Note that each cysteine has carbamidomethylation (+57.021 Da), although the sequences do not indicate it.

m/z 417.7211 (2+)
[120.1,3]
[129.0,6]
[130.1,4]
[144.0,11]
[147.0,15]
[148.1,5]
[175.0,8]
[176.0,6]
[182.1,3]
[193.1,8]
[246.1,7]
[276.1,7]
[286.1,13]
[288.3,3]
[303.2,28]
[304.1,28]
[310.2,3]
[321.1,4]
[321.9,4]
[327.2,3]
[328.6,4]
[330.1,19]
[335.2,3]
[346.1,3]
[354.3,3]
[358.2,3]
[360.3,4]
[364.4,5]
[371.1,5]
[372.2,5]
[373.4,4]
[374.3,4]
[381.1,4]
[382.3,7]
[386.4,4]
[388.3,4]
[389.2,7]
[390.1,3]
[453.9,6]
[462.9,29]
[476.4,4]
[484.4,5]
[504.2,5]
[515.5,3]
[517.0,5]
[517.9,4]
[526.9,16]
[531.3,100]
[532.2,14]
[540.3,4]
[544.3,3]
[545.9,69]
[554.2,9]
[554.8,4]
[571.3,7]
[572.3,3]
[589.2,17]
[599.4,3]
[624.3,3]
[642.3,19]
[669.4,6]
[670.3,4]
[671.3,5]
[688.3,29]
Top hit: (+27.99)-FQDLGVK [0.85] / something unlisted [0.15]
Mods: formylation on the N-terminus
Molecular formula: C38H59N9O12
Theoretical neutral mass: 833.4283 Da
Share of listed intensity explained: 50%
Backbone bonds with an ion: 5 of 6
Residues whose order the peaks leave open: D3-L4
Assigned peaks: 531.3 (y_5), 688.3 (b_6), 303.2 (y_3), 304.1 (b_2), 330.1 (y_6++), 642.3 (y_6-NH3), 589.2 (b_5), 147.0 (y_1), 532.2 (b_4), 286.1 (b_2-H2O or y_3-NH3), 571.3 (b_5-H2O), 246.1 (y_2), 276.1 (a_2), 671.3 (b_6-NH3), 572.3 (b_5-H2O M+1), 120.1 (imm. F)

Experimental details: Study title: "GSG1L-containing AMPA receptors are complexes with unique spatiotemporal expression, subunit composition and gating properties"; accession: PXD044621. Taxonomy: Rattus norvegicus. Recorded for this sample: material: brain membranes; extract: affinity purified protein complexes, in-gel tryptic digest. Protein digestion was performed with trypsin. Measured on LTQ Orbitrap Elite. The fragment scans are low resolution (about ±0.5 m/z).